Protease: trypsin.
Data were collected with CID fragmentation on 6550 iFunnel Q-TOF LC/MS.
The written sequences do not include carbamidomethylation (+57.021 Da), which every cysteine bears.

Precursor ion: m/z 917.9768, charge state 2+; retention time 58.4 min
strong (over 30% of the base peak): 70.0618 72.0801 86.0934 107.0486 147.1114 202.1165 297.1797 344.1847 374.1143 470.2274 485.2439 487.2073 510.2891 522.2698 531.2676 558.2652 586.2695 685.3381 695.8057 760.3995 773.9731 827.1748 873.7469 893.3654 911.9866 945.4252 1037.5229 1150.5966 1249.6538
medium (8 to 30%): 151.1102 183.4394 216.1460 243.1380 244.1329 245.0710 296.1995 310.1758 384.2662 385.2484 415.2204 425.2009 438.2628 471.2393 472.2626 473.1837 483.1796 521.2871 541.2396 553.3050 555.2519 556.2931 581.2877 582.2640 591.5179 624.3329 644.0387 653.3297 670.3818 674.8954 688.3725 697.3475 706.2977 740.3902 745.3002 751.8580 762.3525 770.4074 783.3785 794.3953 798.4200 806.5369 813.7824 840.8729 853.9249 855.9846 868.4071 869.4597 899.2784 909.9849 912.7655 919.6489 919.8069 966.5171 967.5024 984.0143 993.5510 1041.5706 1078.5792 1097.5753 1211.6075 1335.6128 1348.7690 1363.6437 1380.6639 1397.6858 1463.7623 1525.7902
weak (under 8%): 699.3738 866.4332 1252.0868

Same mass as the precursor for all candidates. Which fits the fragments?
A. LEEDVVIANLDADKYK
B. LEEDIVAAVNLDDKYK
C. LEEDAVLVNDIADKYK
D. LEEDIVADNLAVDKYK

The answer is A, LEEDVVIANLDADKYK. Matched b and y ions stand at 19 for A, 11 for B, 14 for C and 11 for D.

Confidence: 99%
Marked peaks:
147.1114	y1 +K
310.1758	y2 +Y
438.2628	y3 +K
553.3050	y4 +D
624.3329	y5 +A
1037.5229	y9
1150.5966	y10 +I
1249.6538	y11 +V
1348.7690	y12 +V
1463.7623	y13 +D
243.1380	b2 +LE
487.2073	b4 +ED
586.2695	b5 +V
685.3381	b6 +V
798.4200	b7 +I
869.4597	b8 +A
1211.6075	b11 +NLD
1397.6858	b13 +AD
1525.7902	b14 +K
1078.5792	b10-H2O
1380.6639	b13-NH3
344.1847	a3
473.1837	internal EEDV
72.0801	imm V
86.0934	imm L/I